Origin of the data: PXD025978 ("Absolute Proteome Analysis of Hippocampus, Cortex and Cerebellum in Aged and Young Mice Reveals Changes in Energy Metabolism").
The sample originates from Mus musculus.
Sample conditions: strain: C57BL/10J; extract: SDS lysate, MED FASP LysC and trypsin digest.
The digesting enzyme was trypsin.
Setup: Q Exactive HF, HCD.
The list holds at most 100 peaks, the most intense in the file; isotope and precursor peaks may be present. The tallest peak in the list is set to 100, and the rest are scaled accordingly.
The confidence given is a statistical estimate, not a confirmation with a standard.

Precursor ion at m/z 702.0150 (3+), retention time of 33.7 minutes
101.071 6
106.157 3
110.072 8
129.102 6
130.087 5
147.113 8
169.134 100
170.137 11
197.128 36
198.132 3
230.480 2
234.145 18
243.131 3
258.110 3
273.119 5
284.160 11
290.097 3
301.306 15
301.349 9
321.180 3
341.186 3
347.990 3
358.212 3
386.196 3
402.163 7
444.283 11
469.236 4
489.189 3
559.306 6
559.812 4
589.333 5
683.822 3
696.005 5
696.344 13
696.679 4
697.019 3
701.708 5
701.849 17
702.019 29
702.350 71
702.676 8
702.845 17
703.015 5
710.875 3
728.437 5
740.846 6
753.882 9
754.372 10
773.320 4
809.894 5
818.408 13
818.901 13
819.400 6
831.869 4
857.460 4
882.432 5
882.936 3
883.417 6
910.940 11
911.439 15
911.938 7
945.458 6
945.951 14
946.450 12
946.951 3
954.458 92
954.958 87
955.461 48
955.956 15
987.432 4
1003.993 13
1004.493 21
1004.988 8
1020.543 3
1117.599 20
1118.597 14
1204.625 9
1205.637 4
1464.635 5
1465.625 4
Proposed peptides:
1) PVSGQESSQSPYERQPLSK: 99%
Molecular formula: C89H142N26O33
Backbone bonds with an ion: 13 of 18
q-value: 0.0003
Organism: Mus musculus
Order not fixed by the main ion series: S7-Q9, Y12-E13, R14-Q15, P16-L17
Interpreted peaks: 169.134 a2 | 954.458 y17++ | 954.958 y17++ 13C | 702.350 prec+++ 13C | 955.461 y17++ 13C2 | 197.128 b2 | 702.019 prec+++ | 1004.493 y18++ 13C | 1117.599 y9 | 234.145 y2 | 911.439 y16++ 13C | 955.956 y17++ 13C3 | 945.951 y17-NH3++ | 1118.597 y9 13C | 1003.993 y18++ | 818.408 y14++ | 696.344 prec-NH3+++ | 946.450 y17-NH3++ 13C | 284.160 b3 | 910.940 y16++ | 444.283 y4 | 170.137 a2 13C | 1204.625 y10 | 753.882 y13++ | 1004.988 y18++ 13C2 | 147.113 y1 | 911.938 y16++ 13C2 | 402.163 internal-SGQE | 129.102 y1-H2O | 945.458 y17-H2O++ | 101.071 Q immonium | 559.306 y9++ | 882.432 y15++ | 728.437 y6 | 696.005 prec-H2O+++ | 130.087 y1-NH3 | 809.894 y14-NH3++ | 273.119 internal-SGQ | 696.679 prec-NH3+++ 13C | 559.812 y9++ 13C | 987.432 b10 | 469.236 b5 | 1205.637 y10 13C | 946.951 y17-NH3++ 13C2 | 341.186 b4 | 697.019 prec-NH3+++ 13C2 | 882.936 y15++ 13C | 1020.543 y8 | 258.110 internal-QE | 198.132 b2 13C